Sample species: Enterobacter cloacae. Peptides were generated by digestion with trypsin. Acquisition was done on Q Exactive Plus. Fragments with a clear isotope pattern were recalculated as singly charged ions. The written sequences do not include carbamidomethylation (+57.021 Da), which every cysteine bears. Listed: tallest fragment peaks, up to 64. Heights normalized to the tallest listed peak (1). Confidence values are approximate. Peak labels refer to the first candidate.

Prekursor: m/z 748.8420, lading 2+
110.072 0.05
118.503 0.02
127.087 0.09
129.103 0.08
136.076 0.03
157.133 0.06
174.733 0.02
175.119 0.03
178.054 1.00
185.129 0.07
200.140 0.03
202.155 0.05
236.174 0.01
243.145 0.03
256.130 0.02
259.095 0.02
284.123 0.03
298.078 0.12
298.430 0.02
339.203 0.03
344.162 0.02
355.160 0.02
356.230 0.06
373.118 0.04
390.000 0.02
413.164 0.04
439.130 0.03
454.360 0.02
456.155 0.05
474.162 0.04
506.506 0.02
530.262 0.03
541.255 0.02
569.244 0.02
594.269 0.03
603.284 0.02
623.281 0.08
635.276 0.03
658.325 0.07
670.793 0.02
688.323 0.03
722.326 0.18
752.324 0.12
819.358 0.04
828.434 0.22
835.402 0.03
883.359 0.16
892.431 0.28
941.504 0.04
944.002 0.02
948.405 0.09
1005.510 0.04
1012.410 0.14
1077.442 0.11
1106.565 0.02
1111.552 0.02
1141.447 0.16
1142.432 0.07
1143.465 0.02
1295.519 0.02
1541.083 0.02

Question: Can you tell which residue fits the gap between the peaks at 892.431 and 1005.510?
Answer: Here the gap is 113.079, a match for leucine or isoleucine (L/I) with its residue mass of 113.084.

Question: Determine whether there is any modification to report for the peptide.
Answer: Yes. To report: oxidation on M3 and oxidation on M12.

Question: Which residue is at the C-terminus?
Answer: R, that is, arginine.

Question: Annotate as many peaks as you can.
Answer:
  892.43 y9
  828.43 y9-64
  722.33 y7
  658.33 y7-64
  474.16 b4-18
  373.12 b3-18
  1005.51 y10
  175.12 y1
  835.40 y8
  594.27 y5
  1106.57 y11

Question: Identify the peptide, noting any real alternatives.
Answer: ENM(ox)TIGIGAGQM(ox)SR
Probability: 99%

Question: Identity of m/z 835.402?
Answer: The identity of the m/z 835.402 peak is y8: the last 8 residues (IGAGQMSR), charge 1+.

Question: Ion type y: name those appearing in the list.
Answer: y1, y5, y7, y8, y9, y10 and y11.

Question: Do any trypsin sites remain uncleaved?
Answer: Zero.

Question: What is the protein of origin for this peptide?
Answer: Bifunctional purine biosynthesis protein PurH (purH, A0AB37VE19), residues 437 to 450; number of other genes with the same peptide: 1.